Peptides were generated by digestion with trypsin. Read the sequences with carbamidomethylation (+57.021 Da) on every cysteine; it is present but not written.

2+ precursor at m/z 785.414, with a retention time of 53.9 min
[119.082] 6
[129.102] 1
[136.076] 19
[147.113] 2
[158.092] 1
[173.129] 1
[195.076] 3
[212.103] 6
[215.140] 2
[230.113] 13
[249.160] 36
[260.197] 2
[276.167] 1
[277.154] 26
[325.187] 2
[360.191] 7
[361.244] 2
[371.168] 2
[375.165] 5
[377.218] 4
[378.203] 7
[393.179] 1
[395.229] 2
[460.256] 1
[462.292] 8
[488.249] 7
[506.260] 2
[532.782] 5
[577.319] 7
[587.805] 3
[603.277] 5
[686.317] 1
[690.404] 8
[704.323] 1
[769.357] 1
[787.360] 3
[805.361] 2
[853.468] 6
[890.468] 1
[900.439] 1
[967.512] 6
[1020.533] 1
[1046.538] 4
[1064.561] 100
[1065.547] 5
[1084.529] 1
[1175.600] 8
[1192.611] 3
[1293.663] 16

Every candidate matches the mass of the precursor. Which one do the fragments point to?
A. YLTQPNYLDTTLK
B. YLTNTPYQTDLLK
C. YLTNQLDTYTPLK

(A)
b and y ions with a match: 15 for A, 6 for B and 6 for C.

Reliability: 99%
Ion assignments:
* 129.10 = y1-H2O
* 136.08 = immonium Y
* 147.11 = y1
* 212.10 = internal PN
* 215.14 = internal LT
* 230.11 = internal TQ
* 249.16 = a2
* 260.20 = y2
* 277.15 = b2
* 360.19 = b3-H2O
* 361.24 = y3
* 375.17 = internal PNY
* 378.20 = b3
* 462.29 = y4
* 488.25 = b4-H2O
* 506.26 = b4
* 532.78 = y9^2+
* 577.32 = y5
* 587.81 = y10-H2O^2+
* 603.28 = internal PNYLD
* 690.40 = y6
* 704.32 = internal PNYLDT
* 853.47 = y7
* 967.51 = y8
* 1064.56 = y9
* 1175.60 = y10-NH3
* 1192.61 = y10
* 1293.66 = y11